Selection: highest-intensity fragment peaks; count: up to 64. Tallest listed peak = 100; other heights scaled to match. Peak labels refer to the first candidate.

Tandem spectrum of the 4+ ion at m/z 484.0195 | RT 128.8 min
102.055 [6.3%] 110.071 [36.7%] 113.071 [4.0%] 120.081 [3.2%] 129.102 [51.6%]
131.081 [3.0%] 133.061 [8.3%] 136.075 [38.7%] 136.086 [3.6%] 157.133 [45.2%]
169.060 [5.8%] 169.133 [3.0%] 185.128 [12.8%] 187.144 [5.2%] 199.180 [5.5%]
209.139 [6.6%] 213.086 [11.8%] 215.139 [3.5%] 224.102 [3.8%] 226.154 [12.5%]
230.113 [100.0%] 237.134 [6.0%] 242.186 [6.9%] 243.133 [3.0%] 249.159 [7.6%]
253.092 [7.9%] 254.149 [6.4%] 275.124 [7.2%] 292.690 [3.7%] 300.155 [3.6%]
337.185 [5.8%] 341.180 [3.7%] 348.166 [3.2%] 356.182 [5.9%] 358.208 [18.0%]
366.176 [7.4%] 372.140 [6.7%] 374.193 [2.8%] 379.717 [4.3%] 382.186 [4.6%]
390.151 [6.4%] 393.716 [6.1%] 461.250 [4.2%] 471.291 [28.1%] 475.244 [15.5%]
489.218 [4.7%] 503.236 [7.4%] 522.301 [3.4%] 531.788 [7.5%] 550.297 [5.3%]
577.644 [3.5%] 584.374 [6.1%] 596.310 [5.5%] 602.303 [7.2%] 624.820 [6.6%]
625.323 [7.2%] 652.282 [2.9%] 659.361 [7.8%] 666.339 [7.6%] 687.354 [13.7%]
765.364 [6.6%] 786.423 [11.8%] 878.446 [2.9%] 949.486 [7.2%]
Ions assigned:
102.055	imm(E)
110.071	imm(H)
133.061	y1
136.075	imm(Y)
157.133	a2
185.128	b2
187.144	int(TL-CO)
209.139	int(HV-CO)
213.086	y2-NH3
215.139	int(TL)
226.154	int(KP)
230.113	y2
237.134	int(HV)
242.186	int(LK)
243.133	int(LE)
253.092	int(DH)
275.124	int(HH)
292.690	y5++
300.155	int(LEG)
341.180	y3-NH3
358.208	y3
366.176	int(IDH)
374.193	int(HHV)
390.151	int(DHH)
393.716	b7++
471.291	y4
475.244	b8++
489.218	int(DHHV)
503.236	int(IDHH)
522.301	a5
531.788	b9++
550.297	b5
584.374	y5
596.310	b10++
624.820	b11++
625.323	b11++ iso1
659.361	a6
666.339	b12-H2O++
687.354	b6
786.423	b7
949.486	b8
Top candidate: ALIDHHVYLEGTLLKPN (prob. 99%)
Elemental formula: C89H141N23O25 | Theoretical neutral mass: 1932.0469 Da | Precursor mass error: +1.0 ppm | From protein: Fructose-bisphosphate aldolase (bma-aldo-1, A0A0H5S7G0) | Measured neutral mass: 1932.049 Da | Stretches of unproven order: A1-L2, I3-H5

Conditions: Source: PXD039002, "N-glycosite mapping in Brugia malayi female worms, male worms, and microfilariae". The sample is from Brugia malayi. Conditions of this sample: material: microfilariae; time: microfilariae; treatment: PNGase F deglycosylation in 18O water; extract: total tryptic peptides (no enrichment). Digested with trypsin. Run on Q Exactive, fragmented with HCD.